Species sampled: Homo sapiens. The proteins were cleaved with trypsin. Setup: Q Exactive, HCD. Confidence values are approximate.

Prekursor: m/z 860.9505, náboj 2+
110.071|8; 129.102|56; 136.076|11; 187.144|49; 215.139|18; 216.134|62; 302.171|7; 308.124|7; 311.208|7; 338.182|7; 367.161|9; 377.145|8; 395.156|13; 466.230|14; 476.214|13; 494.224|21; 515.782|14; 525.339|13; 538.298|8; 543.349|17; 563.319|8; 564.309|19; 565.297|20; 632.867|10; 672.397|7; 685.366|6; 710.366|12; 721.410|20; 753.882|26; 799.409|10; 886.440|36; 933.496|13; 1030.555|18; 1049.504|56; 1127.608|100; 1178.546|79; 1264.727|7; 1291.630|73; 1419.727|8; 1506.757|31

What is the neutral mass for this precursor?
Result 1719.886 Da; calc: (m/z − 1.00728) × 2.

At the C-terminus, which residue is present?
Residue: tyrosine (Y).

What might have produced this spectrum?
TISKLEYSNFSIRY
Confidence: 0.99
Also possible: -

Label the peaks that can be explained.
1178.55 (y9), 1291.63 (y10), 216.13 (int. SK), 1049.50 (y8), 187.14 (a2), 886.44 (y7), 1506.76 (y12), 753.88 (y12^2+), 215.14 (b2), 543.35 (b5), 525.34 (b5-H2O), 710.37 (y11^2+), 136.08 (Imm-Y), 799.41 (y6), 1419.73 (y11), 538.30 (y4), 672.40 (b6), 338.18 (y2), 302.17 (b3), 685.37 (y5)

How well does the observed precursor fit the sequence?
The calculated m/z is 860.9489, so the error is +1.9 ppm.

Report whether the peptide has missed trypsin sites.
missed=2; after K4 and R13.

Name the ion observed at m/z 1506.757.
Peak m/z 1506.757 -> y12: the last 12 residues (SKLEYSNFSIRY), charge 1+.